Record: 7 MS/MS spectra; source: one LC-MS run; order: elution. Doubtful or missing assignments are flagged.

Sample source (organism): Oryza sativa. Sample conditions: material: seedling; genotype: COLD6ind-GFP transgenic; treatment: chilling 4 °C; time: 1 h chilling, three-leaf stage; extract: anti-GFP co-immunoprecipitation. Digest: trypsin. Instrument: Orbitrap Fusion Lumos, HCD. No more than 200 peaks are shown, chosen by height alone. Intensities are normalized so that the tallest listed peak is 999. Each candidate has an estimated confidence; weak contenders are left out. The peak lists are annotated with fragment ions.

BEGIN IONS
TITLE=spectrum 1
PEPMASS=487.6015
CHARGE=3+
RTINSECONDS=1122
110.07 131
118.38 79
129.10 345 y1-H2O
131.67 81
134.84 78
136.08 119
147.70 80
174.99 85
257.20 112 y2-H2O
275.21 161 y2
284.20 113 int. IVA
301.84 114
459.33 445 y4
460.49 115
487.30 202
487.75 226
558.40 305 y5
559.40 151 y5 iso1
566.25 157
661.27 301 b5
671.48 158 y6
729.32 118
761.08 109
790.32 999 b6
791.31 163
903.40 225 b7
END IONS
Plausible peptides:
1) (cam)-C(cam)RETGEIVAIKK, about even, 40%

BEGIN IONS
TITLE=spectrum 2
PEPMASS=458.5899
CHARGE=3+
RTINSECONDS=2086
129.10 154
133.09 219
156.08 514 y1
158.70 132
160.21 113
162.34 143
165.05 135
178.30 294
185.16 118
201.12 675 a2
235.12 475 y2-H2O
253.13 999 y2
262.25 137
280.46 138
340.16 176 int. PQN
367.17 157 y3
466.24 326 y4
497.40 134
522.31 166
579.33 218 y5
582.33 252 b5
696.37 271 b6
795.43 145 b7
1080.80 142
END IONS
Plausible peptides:
1) DIKPQNVLVNPH, almost certain, 99%

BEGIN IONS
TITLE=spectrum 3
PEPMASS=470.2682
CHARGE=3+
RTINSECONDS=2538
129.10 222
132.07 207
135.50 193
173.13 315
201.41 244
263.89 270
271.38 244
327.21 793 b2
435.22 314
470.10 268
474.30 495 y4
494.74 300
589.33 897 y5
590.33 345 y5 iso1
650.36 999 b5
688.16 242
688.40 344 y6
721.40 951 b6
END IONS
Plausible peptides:
1) (cam)-RLPPEAVDLVSR, less likely, 35%

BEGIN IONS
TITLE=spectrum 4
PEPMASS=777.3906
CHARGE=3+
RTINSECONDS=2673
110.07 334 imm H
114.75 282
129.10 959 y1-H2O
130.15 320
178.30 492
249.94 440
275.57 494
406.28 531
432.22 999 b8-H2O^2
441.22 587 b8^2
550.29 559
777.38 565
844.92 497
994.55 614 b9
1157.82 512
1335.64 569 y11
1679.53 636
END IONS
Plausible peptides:
1) KVQTEHASLPFDDQC(cam)AILEK via the M+1 peak, about even, 45%

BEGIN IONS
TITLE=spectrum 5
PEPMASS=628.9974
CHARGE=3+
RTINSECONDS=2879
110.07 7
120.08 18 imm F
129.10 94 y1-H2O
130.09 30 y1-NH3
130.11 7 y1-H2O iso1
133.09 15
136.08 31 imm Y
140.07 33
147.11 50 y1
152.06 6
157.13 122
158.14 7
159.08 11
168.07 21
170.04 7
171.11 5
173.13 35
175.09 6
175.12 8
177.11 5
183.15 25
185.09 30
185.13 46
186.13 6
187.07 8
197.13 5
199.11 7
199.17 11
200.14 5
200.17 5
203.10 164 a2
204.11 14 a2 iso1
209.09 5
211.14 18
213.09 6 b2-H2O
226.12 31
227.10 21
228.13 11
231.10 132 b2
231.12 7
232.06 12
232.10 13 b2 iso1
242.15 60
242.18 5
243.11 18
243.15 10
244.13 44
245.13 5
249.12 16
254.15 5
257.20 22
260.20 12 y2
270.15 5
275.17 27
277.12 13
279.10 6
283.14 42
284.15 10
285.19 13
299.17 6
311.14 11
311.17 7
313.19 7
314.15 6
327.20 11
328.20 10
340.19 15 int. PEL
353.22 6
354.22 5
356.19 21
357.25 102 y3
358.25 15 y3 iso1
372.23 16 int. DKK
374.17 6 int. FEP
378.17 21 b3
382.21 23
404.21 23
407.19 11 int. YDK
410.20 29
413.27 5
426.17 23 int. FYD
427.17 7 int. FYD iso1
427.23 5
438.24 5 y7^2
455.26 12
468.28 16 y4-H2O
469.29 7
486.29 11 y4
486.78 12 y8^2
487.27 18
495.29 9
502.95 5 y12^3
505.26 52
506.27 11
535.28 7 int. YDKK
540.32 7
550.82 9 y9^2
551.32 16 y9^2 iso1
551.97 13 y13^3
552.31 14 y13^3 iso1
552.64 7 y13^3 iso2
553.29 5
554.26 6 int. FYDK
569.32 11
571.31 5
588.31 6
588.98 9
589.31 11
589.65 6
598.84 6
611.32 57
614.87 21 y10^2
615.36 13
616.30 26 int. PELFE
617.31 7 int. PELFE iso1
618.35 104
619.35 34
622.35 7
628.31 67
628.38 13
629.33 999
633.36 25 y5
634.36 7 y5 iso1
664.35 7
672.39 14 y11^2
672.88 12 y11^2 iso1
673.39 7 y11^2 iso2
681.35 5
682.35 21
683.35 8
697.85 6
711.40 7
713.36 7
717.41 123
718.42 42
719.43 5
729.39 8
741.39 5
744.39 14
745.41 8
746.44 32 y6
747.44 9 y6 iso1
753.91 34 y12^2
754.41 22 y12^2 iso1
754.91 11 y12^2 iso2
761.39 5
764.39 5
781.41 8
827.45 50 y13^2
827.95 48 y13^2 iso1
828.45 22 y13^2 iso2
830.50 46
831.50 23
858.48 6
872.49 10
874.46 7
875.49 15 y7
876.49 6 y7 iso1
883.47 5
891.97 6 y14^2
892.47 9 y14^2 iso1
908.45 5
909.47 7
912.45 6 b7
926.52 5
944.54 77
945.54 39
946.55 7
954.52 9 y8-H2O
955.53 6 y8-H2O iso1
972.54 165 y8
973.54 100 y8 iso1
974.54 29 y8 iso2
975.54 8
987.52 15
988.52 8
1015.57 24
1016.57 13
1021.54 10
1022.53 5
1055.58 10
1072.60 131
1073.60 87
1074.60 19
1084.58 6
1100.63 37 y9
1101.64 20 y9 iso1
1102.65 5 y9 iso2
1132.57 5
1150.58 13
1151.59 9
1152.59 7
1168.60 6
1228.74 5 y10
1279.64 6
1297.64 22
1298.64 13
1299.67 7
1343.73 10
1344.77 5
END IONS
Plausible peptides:
1) TEFYDKKPELFEPLK via the M+1 peak, almost certain, 99%

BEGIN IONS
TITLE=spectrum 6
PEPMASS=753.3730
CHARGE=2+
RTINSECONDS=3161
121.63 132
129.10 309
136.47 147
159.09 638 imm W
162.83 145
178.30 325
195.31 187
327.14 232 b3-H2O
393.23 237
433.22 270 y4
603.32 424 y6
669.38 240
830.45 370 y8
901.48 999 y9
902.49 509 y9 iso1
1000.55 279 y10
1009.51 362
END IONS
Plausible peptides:
1) ASWC(cam)VANLAVGNSR via the M+1 peak, highly likely, 90%

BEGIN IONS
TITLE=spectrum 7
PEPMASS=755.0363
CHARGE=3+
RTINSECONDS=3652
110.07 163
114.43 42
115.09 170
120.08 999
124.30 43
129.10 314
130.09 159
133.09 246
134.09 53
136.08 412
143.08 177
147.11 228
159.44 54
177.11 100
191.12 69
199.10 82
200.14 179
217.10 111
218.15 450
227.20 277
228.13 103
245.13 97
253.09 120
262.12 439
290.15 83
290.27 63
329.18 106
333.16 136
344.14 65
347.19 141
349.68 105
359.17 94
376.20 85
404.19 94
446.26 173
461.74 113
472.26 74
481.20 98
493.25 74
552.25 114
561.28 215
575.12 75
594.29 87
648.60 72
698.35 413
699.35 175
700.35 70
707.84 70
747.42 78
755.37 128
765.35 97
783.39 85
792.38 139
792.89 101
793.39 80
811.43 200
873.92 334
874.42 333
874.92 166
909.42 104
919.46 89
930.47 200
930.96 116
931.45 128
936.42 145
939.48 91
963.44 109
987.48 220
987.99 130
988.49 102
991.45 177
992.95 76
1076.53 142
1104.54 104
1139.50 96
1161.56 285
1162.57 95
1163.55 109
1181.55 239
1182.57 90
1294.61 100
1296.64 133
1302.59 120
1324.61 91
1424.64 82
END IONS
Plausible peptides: unknown